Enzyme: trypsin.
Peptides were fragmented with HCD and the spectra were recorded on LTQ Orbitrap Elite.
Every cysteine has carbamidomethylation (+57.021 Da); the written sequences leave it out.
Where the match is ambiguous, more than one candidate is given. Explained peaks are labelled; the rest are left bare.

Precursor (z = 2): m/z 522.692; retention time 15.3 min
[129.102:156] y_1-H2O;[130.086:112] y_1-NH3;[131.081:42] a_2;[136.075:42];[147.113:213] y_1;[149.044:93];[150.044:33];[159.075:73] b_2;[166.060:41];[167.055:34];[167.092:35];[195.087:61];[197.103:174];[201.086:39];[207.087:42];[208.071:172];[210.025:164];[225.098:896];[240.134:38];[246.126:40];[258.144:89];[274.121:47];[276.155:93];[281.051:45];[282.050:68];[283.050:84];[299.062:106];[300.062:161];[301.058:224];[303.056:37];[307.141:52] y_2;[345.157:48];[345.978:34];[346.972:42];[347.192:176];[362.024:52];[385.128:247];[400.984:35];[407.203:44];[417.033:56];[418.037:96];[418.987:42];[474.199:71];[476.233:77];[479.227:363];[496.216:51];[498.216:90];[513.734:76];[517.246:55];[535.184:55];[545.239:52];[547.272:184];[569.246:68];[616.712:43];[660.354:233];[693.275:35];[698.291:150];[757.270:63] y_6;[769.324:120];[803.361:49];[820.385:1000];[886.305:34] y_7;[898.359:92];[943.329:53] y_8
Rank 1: TGEGMM(ox)DCK, 0.50; TGEGM(ox)MDCK, 0.40
Same sequence; the site is what is uncertain.
Neutral mass: 1043.369 Da